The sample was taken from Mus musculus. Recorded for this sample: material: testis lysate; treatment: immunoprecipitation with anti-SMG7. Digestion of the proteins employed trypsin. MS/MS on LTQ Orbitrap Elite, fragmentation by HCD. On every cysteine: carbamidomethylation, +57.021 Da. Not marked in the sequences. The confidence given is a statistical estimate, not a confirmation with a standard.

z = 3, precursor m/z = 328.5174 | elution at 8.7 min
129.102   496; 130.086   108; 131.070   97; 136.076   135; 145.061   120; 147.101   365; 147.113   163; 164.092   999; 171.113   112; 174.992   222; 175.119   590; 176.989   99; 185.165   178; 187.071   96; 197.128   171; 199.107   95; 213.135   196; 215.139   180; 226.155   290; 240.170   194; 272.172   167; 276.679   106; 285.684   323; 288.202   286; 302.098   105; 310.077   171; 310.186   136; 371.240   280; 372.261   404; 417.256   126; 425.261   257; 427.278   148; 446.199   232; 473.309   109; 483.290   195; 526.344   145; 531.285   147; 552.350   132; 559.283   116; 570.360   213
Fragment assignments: {"y1 +R": 175.119, "y2 +L": 288.202, "y3 +H": 425.261, "y3 2+": 213.135, "b4": 446.199, "b5 +L": 559.283, "a5": 531.285}
Candidates, best first:
#1 RDSSLHLR (0.95)
Formula: C40H70N16O13; Calculated monoisotopic mass: 982.5308 Da; Error: -0.5 ppm; Source protein: Inositol 1,4,5-trisphosphate-gated calcium channel ITPR2 (Itpr2, Q9Z329); Protein positions: 1853-1860; Taxon: Mus musculus